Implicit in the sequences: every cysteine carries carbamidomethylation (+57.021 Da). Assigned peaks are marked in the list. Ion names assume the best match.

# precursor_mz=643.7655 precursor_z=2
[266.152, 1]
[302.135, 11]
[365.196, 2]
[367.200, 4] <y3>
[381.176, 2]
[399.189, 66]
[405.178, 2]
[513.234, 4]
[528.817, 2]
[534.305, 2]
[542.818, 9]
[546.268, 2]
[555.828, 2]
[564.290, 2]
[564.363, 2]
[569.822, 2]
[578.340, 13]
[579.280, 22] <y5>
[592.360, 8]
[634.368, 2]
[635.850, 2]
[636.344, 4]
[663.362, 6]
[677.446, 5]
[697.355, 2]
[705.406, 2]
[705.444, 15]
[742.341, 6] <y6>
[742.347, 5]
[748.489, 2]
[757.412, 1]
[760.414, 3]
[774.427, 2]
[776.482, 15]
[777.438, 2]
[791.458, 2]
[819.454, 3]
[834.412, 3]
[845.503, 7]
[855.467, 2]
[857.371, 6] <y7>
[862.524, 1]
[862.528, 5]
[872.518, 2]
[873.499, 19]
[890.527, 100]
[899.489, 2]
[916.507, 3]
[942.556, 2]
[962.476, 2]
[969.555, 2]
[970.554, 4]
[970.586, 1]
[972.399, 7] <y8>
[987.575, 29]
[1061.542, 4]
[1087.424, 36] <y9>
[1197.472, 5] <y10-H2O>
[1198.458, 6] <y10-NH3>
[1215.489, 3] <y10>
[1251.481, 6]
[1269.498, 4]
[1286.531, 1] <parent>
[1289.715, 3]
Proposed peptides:
* AQDDDYPDGYK: 99%
Chemical formula: C55H75N13O23
Theoretical neutral mass: 1285.5099 Da
Mass error: +5.1 ppm
Explained intensity: 19%
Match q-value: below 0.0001

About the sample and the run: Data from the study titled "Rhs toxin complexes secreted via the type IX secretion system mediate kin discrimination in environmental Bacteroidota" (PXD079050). In terms of species, the sample is from Chryseobacterium nematophagum. Sample conditions: material: culture supernatant (secreted proteins); genotype: wild type; time: overnight culture; extract: TCA precipitation. The enzyme used for digestion was trypsin. MS used: timsTOF HT.